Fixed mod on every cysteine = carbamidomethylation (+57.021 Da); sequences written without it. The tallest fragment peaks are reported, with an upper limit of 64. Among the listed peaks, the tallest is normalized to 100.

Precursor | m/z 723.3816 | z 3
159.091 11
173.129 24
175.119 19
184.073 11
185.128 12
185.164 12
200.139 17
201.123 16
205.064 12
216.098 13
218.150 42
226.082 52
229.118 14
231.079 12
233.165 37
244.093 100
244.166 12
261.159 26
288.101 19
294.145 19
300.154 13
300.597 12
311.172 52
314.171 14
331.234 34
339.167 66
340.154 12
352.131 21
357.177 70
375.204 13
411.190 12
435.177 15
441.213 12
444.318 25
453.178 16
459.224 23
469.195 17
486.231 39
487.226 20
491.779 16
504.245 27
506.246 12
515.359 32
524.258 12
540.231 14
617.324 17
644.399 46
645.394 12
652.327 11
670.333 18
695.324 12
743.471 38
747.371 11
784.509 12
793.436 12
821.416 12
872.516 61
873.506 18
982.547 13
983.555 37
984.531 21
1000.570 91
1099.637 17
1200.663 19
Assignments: 218.15: y(2); 331.23: y(3); 444.32: y(4); 515.36: y(5); 644.40: y(6); 743.47: y(7); 872.52: y(8); 1000.57: y(9); 1099.64: y(10); 244.09: b(2); 357.18: b(3); 504.25: b(4); 617.32: b(5); 821.42: b(7); 200.14: y(2)-H2O; 201.12: y(2)-NH3; 491.78: y(9)-H2O(2+); 226.08: b(2)-H2O; 339.17: b(3)-H2O; 340.15: b(3)-NH3; 486.23: b(4)-H2O; 747.37: b(6)-NH3; 216.10: a(2); 185.13: int. AL; 205.06: int. GM[Oxidation]; 229.12: int. EV; 233.17: int. IF-CO; 261.16: int. IF; 300.15: int. VEA; 314.17: int. EAL; 352.13: int. FGM[Oxidation]; 375.20: int. NIF; 453.18: int. FGM[Oxidation]T
ID: ENIFIFGM[Oxidation]TVQEVEALLAK (99%)
Mods: oxidation on M8
Elemental formula: C99H158N22O30S
Theoretical neutral mass: 2167.1235 Da
Precursor error: -0.2 ppm
Cleavages seen: 14 of 18
Neutral mass: 2167.123 Da
Residues the ladder does not order: E1-N2, F6-G7, M8-T9, A18-K19

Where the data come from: The origin of the sample is Trichuris suis. Protease for the digest: trypsin. The instrument was Q Exactive.